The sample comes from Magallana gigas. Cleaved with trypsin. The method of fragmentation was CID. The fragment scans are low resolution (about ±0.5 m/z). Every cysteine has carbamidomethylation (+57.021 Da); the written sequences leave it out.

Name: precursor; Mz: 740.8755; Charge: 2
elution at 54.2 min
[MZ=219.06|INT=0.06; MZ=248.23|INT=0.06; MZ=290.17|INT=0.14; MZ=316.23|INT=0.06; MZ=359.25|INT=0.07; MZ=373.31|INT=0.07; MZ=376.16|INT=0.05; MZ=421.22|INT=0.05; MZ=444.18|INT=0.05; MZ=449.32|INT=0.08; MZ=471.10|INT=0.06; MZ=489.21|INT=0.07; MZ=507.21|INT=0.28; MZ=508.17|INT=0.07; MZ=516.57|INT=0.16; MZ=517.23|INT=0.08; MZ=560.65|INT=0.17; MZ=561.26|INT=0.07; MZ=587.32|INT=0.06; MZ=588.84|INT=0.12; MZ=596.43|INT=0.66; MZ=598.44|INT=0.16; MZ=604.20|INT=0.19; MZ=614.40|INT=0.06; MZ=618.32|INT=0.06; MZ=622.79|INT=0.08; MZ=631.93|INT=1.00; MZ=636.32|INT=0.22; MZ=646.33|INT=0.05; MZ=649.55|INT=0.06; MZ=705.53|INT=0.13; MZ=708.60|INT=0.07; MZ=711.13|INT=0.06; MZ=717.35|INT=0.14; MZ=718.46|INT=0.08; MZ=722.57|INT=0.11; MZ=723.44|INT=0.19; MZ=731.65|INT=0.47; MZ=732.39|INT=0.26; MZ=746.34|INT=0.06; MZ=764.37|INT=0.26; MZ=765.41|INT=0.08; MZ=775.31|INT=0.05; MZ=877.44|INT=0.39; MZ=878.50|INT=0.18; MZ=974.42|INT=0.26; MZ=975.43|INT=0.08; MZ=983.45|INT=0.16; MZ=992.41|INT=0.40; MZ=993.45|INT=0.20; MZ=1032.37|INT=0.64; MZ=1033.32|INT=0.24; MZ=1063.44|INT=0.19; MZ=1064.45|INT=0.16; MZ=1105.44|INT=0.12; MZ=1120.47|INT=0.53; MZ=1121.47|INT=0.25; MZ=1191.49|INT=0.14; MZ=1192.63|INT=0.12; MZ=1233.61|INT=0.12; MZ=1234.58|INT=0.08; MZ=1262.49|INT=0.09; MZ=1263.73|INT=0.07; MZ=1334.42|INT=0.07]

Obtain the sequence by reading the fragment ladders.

With m/z 740.8755 and charge 2+, the precursor has a neutral mass of 1479.736 Da.

Take water plus a proton (19.018) as the start and read the y series from the C-terminus:
y2 248.23: +229.21 = a gap that could be D + N, or K/Q + T
y3 376.16: +127.93 = K/Q
y4 507.21: +131.05 = M
y5 636.32: +129.11 = E
y6 764.37: +128.05 = K/Q
y7 877.44: +113.07 = L/I
y8 992.41: +114.97 = D
y9 1063.44: +71.03 = A
y10 1120.47: +57.03 = G
y11 1191.49: +71.02 = A
y12 1262.49: +71.00 = A
From the end of the y ladder to the whole peptide (MH+): 218.25 = a gap that could be A + F, or A + M(+15.99), or M + S

Reading from the N-terminal end, the b series starts at a proton (1.007):
b2 219.06: +218.05 = a gap that could be A + F, or A + M(+15.99), or M + S
b3 290.17: +71.11 = A
b? 604.20: +314.03 = a gap that could be K/Q + W
b? 717.35: +113.15 = L/I
b? 974.42: +257.07 = a gap that could be A + W, or C(+57.02) + P, or E + K/Q, or R + T
b? 1105.44: +131.02 = M
b? 1233.61: +128.17 = K/Q
From the last b ion to the whole peptide (MH+ - H2O): 229.12 = a gap that could be D + N, or K/Q + T

Putting the steps together: [218.05]AAGADL(K/Q)EM(K/Q)[229.21]. This is not a full sequence. Read L as L or I.

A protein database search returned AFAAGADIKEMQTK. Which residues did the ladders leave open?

The gap of 218.05 is AF, calculated 218.106.
The gap of 229.21 is TK, calculated 229.143.
Peptide mass: 1479.739 Da (calculated).

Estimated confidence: 0.99
Marked peaks: 219.06 = b2+; 248.23 = y2+; 290.17 = b3+; 376.16 = y3+; 471.10 = b6-H2O+; 507.21 = y4+; 508.17 = y4+ M+1; 560.65 = y10++; 596.43 = y11++; 604.20 = b7+; 618.32 = y5-H2O+; 622.79 = y12-H2O++; 631.93 = y12++; 636.32 = y5+; 705.53 = y13++; 717.35 = b8+; 718.46 = b8+ M+1; 731.65 = prec-H2O++; 746.34 = y6-H2O+; 764.37 = y6+; 765.41 = y6+ M+1; 877.44 = y7+; 878.50 = y7+ M+1; 974.42 = b10+; 992.41 = y8+; 993.45 = y8+ M+1; 1063.44 = y9+; 1064.45 = y9+ M+1; 1105.44 = b11+; 1120.47 = y10+; 1121.47 = y10+ M+1; 1191.49 = y11+; 1192.63 = y11+ M+1; 1233.61 = b12+; 1234.58 = b12+ M+1; 1262.49 = y12+